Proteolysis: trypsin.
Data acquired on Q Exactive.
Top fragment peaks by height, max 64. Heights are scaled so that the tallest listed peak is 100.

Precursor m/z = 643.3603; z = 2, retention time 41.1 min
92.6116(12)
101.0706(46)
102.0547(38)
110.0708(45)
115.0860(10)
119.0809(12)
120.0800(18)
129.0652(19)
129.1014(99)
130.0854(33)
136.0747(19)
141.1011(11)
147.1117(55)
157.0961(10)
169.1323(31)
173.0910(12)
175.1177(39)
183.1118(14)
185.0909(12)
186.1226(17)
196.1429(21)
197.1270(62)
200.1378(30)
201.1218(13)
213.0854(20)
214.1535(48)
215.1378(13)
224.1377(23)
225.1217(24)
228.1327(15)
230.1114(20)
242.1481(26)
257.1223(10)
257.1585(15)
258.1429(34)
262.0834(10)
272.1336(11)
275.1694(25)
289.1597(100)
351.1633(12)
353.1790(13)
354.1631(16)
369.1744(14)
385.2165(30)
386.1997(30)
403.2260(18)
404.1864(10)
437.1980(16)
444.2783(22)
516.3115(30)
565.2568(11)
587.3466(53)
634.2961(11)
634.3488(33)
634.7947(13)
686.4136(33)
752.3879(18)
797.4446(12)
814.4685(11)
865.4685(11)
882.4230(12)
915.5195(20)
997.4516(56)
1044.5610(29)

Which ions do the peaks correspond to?
  147.1117 y1
  275.1694 y2
  403.2260 y3
  516.3115 y4
  587.3466 y5
  686.4136 y6
  814.4685 y7
  915.5195 y8
  1044.5610 y9
  242.1481 b2
  129.1014 y1-H2O
  130.0854 y1-NH3
  257.1585 y2-H2O
  258.1429 y2-NH3
  385.2165 y3-H2O
  386.1997 y3-NH3
  797.4446 y7-NH3
  224.1377 b2-H2O
  225.1217 b2-NH3
  353.1790 b3-H2O
  354.1631 b3-NH3
  752.3879 b7-H2O
  865.4685 b8-H2O
  101.0706 a1
  214.1535 a2
  634.3488 precursor-H2O++
  102.0547 immonium E

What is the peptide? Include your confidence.
QLETQVALQQK
Posterior probability: 99%